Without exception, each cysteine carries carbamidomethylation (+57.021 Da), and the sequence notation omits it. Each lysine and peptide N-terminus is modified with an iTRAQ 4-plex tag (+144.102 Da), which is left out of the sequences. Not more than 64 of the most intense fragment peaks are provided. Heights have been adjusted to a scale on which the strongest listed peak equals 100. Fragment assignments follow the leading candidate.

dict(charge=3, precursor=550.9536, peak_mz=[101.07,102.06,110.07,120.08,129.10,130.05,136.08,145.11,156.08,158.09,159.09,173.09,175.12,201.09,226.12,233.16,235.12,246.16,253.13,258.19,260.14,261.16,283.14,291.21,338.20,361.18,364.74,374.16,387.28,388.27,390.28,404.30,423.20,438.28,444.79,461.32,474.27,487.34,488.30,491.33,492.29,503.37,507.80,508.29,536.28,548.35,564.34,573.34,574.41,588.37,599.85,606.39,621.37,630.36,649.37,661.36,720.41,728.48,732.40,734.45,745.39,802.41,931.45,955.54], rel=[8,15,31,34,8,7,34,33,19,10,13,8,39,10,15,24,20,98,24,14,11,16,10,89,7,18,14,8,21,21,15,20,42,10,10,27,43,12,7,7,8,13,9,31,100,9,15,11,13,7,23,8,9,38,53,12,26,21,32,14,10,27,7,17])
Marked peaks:
- y1+ +R, 175.12
- y2+ +A, 246.16
- y3+ +D, 361.18
- y4+ +L, 474.27
- y5+ +V, 573.34
- y6+ +G, 630.36
- y7+ +D, 745.39
- y8+ +G, 802.41
- y9+ +E, 931.45
- b1+ +D, 260.14
- b2+ +Y, 423.20
- b3+ +L, 536.28
- b4+ +L, 649.37
- b5+ +A, 720.41
- y1-NH3+, 158.09
- a3+, 508.29
- a4+, 621.37
- int. AE-CO, 173.09
- int. AE, 201.09
- imm. E, 102.06
- imm. Y, 136.08
- cleaved tag, 145.11
ID: DYLLAEGDGVLDAR, probability 0.99
Mods: only the fixed ones | Precursor error: +0.4 ppm | Intensity explained: 49% | Organism: Mus musculus

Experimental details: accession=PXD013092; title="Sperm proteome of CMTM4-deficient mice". The origin of the sample is Mus musculus. Recorded for this sample: material: sperm; itraq mix: Cmtm4 knockout and wild type. Digestion of the proteins employed trypsin. The spectra were recorded on Q Exactive.